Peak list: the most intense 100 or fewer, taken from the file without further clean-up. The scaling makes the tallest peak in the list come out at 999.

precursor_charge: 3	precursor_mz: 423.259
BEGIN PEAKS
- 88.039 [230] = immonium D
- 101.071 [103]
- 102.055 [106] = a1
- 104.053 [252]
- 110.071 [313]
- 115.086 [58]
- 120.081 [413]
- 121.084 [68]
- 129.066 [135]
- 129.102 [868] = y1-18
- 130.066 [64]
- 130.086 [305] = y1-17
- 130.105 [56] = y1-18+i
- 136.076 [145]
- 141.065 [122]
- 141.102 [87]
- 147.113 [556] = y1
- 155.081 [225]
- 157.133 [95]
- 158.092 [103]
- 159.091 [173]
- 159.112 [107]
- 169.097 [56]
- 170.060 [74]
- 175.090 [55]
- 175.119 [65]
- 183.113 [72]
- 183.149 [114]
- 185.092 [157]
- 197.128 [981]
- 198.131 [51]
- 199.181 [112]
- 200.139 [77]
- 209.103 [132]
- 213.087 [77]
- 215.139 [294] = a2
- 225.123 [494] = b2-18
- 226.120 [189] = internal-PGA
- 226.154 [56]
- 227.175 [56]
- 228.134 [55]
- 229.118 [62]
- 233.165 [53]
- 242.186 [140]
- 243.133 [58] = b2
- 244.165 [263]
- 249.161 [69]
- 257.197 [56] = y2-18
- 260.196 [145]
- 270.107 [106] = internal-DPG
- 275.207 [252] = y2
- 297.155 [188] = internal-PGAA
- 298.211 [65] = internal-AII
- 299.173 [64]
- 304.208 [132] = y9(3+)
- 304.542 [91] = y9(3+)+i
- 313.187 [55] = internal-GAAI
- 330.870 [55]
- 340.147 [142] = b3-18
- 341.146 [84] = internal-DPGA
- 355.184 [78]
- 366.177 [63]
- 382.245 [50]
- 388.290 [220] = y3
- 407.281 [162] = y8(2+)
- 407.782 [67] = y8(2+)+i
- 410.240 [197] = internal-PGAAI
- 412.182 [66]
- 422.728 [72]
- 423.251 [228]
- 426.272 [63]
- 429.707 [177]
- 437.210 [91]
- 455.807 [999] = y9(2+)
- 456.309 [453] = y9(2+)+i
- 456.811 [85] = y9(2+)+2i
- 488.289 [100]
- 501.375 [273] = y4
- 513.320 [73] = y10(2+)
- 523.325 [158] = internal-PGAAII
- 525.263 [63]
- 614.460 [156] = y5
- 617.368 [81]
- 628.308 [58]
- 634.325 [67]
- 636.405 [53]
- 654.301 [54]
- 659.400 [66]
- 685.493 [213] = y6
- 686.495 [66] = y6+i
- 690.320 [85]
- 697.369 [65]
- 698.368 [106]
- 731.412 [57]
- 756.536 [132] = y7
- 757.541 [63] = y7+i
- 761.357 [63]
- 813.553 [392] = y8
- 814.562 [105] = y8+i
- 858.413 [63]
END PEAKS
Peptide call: ELDPGAAIIIKK
Probability: 99%
Modifications: none | Molecular formula: C58H102N14O17 | Explained intensity: 52% | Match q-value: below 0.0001 | Neutral mass: 1266.755 Da | Order not shown by the fragments: E1-L2

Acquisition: The sample was taken from Maribacter sp. MAR_2009_72. Conditions of this sample: strain: MAR_2009_72 (DSM 29384); material: cells; medium: HaHa_100V with 0.3 g/L casamino acids; treatment: galactose; dose: 2 g/L; time: harvest at OD600 0.25. Cleaved with trypsin. Data were collected with HCD fragmentation on Q Exactive HF.